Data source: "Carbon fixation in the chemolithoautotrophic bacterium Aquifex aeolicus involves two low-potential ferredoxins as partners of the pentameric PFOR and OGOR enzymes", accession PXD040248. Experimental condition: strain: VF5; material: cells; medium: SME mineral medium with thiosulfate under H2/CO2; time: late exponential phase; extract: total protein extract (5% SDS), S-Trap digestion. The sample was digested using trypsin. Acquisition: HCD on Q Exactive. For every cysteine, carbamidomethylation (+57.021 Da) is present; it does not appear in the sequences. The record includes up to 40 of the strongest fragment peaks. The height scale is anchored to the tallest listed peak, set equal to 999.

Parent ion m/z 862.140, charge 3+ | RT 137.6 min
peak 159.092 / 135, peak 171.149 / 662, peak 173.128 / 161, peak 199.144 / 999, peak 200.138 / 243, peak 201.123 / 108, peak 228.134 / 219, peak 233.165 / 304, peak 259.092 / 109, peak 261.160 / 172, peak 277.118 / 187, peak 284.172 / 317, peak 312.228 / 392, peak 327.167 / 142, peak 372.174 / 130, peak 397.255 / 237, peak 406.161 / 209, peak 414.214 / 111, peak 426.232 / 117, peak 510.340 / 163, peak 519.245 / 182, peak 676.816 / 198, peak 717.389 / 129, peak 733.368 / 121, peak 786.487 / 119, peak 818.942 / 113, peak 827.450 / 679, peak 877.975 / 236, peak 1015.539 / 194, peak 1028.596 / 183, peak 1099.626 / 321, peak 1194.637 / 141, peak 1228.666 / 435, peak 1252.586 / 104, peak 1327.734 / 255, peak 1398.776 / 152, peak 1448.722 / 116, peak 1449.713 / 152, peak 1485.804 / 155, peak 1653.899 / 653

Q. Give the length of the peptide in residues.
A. 23 residues.

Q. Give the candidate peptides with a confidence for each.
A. {"VVLFEELTPASAVEANQYLIIHK": "99%"}

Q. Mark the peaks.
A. y2 = 284.172, y3 = 397.255, y4 = 510.340, y6 = 786.487, y8 = 1028.596, y9 = 1099.626, y10 = 1228.666, y11 = 1327.734, y12 = 1398.776, y15 = 1653.899, y15²⁺ = 827.450, y16²⁺ = 877.975, b2 = 199.144, b3 = 312.228, b6 = 717.389, y15-NH3²⁺ = 818.942, a2 = 171.149, int(LF-CO) = 233.165, int(EE) = 259.092, int(LF) = 261.160, int(FE) = 277.118, int(PASA) = 327.167, int(EEL) = 372.174, int(FEE) = 406.161, int(PASAV) = 426.232, int(LFEE) = 519.245